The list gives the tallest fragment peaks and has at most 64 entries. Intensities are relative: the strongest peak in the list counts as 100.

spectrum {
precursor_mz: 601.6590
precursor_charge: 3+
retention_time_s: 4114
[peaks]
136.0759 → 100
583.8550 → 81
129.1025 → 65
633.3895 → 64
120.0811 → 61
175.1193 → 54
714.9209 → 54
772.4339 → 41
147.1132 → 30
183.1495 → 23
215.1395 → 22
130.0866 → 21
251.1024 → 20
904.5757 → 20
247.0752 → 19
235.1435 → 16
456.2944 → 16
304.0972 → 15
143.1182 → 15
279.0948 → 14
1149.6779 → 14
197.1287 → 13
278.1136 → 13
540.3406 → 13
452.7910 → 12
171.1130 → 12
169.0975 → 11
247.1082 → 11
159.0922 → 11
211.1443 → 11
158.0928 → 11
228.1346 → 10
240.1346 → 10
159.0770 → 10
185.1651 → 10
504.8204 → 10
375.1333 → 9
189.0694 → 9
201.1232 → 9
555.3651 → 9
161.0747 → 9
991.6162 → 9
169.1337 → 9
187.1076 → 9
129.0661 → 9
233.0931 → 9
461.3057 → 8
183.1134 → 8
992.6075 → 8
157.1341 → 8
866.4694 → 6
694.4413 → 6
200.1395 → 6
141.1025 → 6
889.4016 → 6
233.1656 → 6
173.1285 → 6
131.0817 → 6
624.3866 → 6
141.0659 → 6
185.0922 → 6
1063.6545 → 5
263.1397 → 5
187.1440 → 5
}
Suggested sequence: AGMDYVSASPLRVPIAR
Match probability: 0.99
Modifications: none; Calculated mass: 1801.9509 Da; Precursor mass error: +2.4 ppm; Matched intensity: 64%; Bonds covered: 12 of 16; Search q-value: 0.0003; Source protein: Pyruvate, phosphate dikinase (ppdK, Q73MK7); Protein positions: 869-885; Neutral mass: 1801.955 Da; Order not fixed by the main ion series: P10-R12, P14-A16
Interpreted peaks: 136.0759 is immonium Y, 583.8550 is y11^2, 633.3895 is y12^2, 175.1193 is y1, 714.9209 is y13^2, 772.4339 is y14^2, 183.1495 is internal-PL-CO, 904.5757 is y8-NH3, 247.0752 is internal-MD, 235.1435 is internal-YV-CO, 456.2944 is y4, 304.0972 is internal-GMD, 1149.6779 is y11-NH3, 197.1287 is internal-VP, 540.3406 is y10^2, 452.7910 is y8-NH3^2, 169.0975 is internal-VS-H2O, 211.1443 is internal-PL, 158.0928 is y1-NH3, 159.0770 is internal-SA, 504.8204 is y9^2, 375.1333 is b4, 189.0694 is internal-GM, 555.3651 is y5, 161.0747 is internal-GM-CO, 991.6162 is y9-NH3, 169.1337 is internal-VP-CO, 187.1076 is internal-VS, 129.0661 is b2, 461.3057 is y8^2, 866.4694 is y16^2, 694.4413 is y6-NH3, 131.0817 is internal-SA-CO, 624.3866 is y12-H2O^2, 141.0659 is internal-SA-H2O, 185.0922 is internal-SP, 263.1397 is internal-YV

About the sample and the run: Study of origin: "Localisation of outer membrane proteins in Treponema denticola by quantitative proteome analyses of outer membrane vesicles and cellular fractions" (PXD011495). The origin of the sample is Treponema denticola ATCC 35405. Sample details: strain: ATCC 35405. The digest was prepared with trypsin. Recorded with HCD fragmentation (instrument: Q Exactive).